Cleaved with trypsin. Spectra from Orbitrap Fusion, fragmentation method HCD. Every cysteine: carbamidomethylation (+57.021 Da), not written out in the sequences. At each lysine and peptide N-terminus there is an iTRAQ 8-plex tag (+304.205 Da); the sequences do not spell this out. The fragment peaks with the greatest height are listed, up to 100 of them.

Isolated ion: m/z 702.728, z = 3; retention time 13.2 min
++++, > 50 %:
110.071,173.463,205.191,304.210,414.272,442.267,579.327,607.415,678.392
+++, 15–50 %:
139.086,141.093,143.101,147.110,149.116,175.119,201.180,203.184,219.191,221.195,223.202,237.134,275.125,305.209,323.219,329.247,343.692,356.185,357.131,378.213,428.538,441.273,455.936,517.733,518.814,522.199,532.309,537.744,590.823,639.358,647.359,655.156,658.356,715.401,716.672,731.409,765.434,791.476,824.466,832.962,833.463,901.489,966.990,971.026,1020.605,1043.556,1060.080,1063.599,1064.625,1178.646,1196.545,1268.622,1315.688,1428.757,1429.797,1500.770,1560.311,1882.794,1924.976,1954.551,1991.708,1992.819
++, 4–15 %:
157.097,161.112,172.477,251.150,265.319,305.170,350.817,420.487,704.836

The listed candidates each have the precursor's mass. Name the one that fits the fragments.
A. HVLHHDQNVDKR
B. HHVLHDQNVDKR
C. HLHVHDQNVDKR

(B)
Match counts for b and y ions: 12 for A, 14 for B and 12 for C.

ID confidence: confident
Identified fragments: y1 (175.119), y2 (607.415), y2 2+ (304.210), y6 (1063.599), y6 2+ (532.309), y7 (1178.646), y8 (1315.688), y8 2+ (658.356), y9 (1428.757), y11 2+ (832.962), b1 (442.267), b2 (579.327), b3 (678.392), b4 (791.476), b6 (1043.556), b8-NH3 (1268.622), a1 (414.272), imm(H) (110.071), tag ion (305.209), y11 2+ isotope (833.463)